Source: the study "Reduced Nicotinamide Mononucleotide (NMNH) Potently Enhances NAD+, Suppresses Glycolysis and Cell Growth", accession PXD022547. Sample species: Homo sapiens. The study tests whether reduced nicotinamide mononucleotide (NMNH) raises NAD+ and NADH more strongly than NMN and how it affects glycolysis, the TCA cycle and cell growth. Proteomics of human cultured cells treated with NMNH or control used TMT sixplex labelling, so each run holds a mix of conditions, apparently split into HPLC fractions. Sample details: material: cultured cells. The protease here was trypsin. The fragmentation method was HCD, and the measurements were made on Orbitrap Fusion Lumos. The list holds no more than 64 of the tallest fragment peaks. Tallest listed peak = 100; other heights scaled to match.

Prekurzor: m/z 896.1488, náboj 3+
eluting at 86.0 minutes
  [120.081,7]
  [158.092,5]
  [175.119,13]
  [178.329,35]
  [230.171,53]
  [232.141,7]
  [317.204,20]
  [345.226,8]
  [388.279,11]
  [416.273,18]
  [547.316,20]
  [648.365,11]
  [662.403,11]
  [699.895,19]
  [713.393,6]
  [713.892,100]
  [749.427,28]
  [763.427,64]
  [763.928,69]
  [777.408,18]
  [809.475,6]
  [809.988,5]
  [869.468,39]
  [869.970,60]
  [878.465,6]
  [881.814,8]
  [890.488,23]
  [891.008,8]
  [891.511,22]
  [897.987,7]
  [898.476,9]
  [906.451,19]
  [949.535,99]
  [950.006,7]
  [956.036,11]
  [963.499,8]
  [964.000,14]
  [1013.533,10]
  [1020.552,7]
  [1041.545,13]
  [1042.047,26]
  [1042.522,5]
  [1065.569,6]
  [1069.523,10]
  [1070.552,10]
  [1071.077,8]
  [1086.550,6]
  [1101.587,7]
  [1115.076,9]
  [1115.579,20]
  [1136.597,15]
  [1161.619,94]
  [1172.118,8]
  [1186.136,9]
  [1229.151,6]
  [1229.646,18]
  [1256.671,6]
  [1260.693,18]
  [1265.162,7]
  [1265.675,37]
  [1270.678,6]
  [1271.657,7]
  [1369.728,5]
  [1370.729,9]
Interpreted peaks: y1+ +R = 175.119, y2+ +G = 232.141, y3+ +I = 345.226, y6+ +GFI = 662.403, y9+ +GMV = 949.535, y11+ +PD = 1161.619, y12+ +V = 1260.693, y13++ +K[TMT6plex] = 809.475, y14++ +Y = 891.008, b1+ +[TMT6plex]-S = 317.204, b2+ +V = 416.273, b3+ +M = 547.316, b4+ +T = 648.365, b5+ +E = 777.408, b6+ +E = 906.451, b7+ +Y = 1069.523, b8++ +K[TMT6plex] = 713.892, b9++ +V = 763.427, b11++ +PD = 869.468, b12++ +G = 897.987, b13++ +M = 963.499, b15++ +VG = 1041.545, b16++ +F = 1115.076, b19++ +IIG = 1256.671, y1-NH3+ = 158.092, a2+ = 388.279, prec-NH3+++ = 890.488, immonium F = 120.081, cleaved tag = 230.171, b9++ M+1 = 763.928, b11++ M+1 = 869.970, b13++ M+1 = 964.000, b15++ M+1 = 1042.047, b16++ M+1 = 1115.579
Shortlist:
  [TMT6plex]-SVMTEEYK[TMT6plex]VPDGMVGFIIGR 0.99
Chemical formula: C115[13C]8H198N26[15N]2O34S2; Monoisotopic mass: 2685.4276 Da; Share of listed intensity explained: 73%; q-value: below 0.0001; Stretches of unproven order: P10-D11